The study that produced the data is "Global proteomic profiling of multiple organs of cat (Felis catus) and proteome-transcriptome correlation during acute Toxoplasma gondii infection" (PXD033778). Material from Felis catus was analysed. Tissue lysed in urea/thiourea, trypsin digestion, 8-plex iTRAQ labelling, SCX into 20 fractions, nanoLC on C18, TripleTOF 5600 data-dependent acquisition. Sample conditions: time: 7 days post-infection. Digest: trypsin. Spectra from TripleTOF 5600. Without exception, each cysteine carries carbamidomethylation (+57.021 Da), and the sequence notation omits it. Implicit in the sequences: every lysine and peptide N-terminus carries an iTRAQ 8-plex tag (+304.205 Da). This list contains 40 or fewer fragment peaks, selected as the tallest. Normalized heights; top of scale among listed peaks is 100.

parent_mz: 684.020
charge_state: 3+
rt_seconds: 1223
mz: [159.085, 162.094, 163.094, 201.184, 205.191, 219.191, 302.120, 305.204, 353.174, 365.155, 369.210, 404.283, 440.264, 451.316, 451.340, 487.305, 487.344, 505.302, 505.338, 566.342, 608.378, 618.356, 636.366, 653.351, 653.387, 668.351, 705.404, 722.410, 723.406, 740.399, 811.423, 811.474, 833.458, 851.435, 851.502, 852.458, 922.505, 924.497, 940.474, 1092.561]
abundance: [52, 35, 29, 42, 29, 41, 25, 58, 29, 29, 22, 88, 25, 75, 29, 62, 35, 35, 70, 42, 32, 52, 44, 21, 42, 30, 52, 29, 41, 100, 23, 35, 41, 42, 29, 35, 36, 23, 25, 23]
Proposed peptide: VTMSQASTEASSDK 0.99
Modifications: only the fixed ones; Elemental formula: C70[13C]14H144N22[15N]2O32S; Calculated monoisotopic mass: 2049.0510 Da; Matched intensity: 49%; Bond coverage: 10 of 13; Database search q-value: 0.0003; Measured neutral mass: 2049.038 Da; Order not fixed by the main ion series: Q5-A6, S7-T8, E9-A10
Fragment ions: 404.283 is b1+; 451.316 is y1+; 505.338 is b2+; 566.342 is y2+; 608.378 is a3+; 618.356 is b3-H2O+; 636.366 is b3+; 653.387 is y3+; 705.404 is b4-H2O+; 722.410 is y4-H2O+; 723.406 is b4+; 740.399 is y4+; 833.458 is b5-H2O+; 922.505 is b6+; 940.474 is y6+; 1092.561 is b8-H2O+